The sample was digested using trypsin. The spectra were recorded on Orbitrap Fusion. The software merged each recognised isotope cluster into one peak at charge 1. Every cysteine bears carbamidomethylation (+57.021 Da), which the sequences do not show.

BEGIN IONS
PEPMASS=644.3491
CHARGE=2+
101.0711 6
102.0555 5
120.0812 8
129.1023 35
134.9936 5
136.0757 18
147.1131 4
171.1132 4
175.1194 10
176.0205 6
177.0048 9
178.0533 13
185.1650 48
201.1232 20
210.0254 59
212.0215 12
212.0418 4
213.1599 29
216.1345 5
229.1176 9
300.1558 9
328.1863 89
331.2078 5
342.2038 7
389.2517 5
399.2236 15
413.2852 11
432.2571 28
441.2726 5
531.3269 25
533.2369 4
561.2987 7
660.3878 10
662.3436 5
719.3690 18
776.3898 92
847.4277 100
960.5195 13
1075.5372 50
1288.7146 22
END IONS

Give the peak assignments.
175.12  y(1)
185.17  a(2)
201.12  int LD-CO
213.16  b(2)
229.12  int LD
300.16  int DIA
328.19  b(3)
342.20  int LDI
389.25  y(3)
441.27  b(4)
561.30  y(5)
662.34  y(6)
719.37  y(7)
776.39  y(8)
847.43  y(9)
960.52  y(10)
1075.54  y(11)

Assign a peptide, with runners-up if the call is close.
VLDIAGGTGDLTR
Match confidence: almost certain

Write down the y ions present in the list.
y1, y3, y5, y6, y7, y8, y9, y10 and y11.

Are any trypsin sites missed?
No missed cleavages.

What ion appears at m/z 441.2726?
The signal at m/z 441.2726 corresponds to b(4), namely the first 4 residues (VLDI), charge 1+.

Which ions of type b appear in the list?
b2, b3 and b4.